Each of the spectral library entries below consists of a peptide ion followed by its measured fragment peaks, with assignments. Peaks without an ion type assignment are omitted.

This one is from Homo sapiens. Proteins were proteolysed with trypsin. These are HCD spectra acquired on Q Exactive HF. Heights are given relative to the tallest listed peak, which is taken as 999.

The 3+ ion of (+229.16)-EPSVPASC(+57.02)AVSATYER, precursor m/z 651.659
133.043	99	Imm-C(cam)
136.076	115	Imm-Y
141.102	190	internal PA-CO
158.092	60	y_1-NH3
159.076	38	internal AS
169.097	243	internal PA
175.119	266	y_1
204.080	47	internal C(+57.02)A-CO
230.170	242	tag ion
232.075	40	internal C(+57.02)A
237.123	70	internal TY-CO
238.119	118	internal PAS-H2O
248.070	42	internal SC(+57.02)
256.129	94	internal PAS
265.118	73	internal TY
287.135	61	y_2-NH3
293.113	44	internal YE
304.161	42	y_2
319.107	40	internal ASC(+57.02)
331.217	94	a_1
359.212	378	b_1
450.198	67	y_3-NH3
456.266	48	b_2
467.225	43	y_3
515.303	95	a_3
525.287	128	b_3-H2O
543.298	403	b_3
568.273	77	y_4
614.371	390	a_4
624.355	110	b_4-H2O
639.310	137	y_5
642.366	999	b_4
726.341	395	y_6
782.461	39	a_6
810.456	83	b_6
825.410	222	y_7
879.479	57	b_7-H2O
896.447	156	y_8
1056.477	52	y_9
1143.510	67	y_10
Certainty: 99%

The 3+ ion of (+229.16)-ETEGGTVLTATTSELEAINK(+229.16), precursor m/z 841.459
155.081	55	internal TA-H2O
173.092	128	internal TA
197.128	166	internal LT-H2O
215.139	144	internal LT
217.082	90	internal SE
230.170	696	tag ion
243.134	113	internal EL
359.212	49	b_1
376.276	473	y_1
460.260	49	b_2
473.292	119	y_2-NH3
490.318	897	y_2
589.303	185	b_3
603.403	428	y_3
646.324	86	b_4
674.440	467	y_4
703.346	179	b_5
776.398	157	a_6
785.471	51	y_5-H2O
786.383	453	b_6-H2O
803.483	298	y_5
804.393	986	b_6
875.468	162	a_7
885.451	209	b_7-H2O
903.462	999	b_7
916.567	170	y_6
1016.546	533	b_8
1045.608	57	y_7
1099.583	161	b_9-H2O
1117.594	162	b_9
1132.641	63	y_8
1170.619	71	b_10-H2O
1188.629	129	b_10
Certainty: 99%

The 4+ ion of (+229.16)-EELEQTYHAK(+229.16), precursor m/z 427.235
110.072	606	Imm-H
136.076	237	Imm-Y
181.108	36	internal HA-CO
209.103	65	internal HA
230.170	410	tag ion
273.134	41	internal YH-CO
292.689	367	y_3++
301.129	77	internal YH
331.217	213	a_1
359.212	436	b_1
374.222	42	y_4++
376.275	424	y_1
424.745	37	y_5++
447.312	861	y_2
460.260	413	a_2
470.245	45	b_2-H2O
479.768	57	y_6-H2O++
480.260	71	y_6-NH3++
488.255	999	b_2
573.345	105	a_3
584.372	267	y_3
601.339	246	b_3
747.435	49	y_4
Certainty: 99%

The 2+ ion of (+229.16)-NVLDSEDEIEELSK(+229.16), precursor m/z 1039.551
230.170	999	tag ion
316.218	190	a_1
344.213	892	b_1
376.276	327	y_1
415.286	387	a_2
443.281	449	b_2
463.307	292	y_2
556.365	185	b_3
576.391	180	y_3
671.392	602	b_4
705.435	139	y_4
758.423	72	b_5
834.477	119	y_5
887.467	78	b_6
947.561	72	y_6
1002.494	263	b_7
1076.603	68	y_7
1131.536	174	b_8
Certainty: 99%